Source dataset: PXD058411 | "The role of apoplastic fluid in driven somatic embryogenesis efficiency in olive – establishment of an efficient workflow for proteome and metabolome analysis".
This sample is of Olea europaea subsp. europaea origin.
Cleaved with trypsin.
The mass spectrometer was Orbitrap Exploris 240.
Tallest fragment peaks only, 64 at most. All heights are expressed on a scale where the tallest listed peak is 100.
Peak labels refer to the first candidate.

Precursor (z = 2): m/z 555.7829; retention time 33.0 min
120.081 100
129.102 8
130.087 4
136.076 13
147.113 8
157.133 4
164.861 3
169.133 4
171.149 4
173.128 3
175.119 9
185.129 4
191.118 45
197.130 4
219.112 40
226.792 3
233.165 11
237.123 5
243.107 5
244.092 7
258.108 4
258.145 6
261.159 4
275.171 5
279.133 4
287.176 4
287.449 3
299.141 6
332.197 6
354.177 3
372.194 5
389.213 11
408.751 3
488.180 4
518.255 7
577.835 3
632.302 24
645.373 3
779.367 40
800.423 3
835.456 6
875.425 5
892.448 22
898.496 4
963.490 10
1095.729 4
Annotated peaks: 120.081 is imm F, 129.102 is y1-H2O, 130.087 is y1-NH3, 147.113 is y1, 157.133 is int. AL-CO, 185.129 is int. AL, 191.118 is a2, 219.112 is b2, 233.165 is int. LF-CO, 243.107 is int. NQ, 244.092 is int. NE, 258.145 is y2-NH3, 261.159 is int. LF, 275.171 is y2, 332.197 is b3, 389.213 is y3, 518.255 is y4, 632.302 is y5, 779.367 is y6, 875.425 is y7-NH3, 892.448 is y7, 963.490 is y8
Top candidate: FALFNENQK
Probability correct: 99%
Mods: none
Molecular formula: C51H75N13O15
Monoisotopic mass: 1109.5506 Da
Precursor error: +0.6 ppm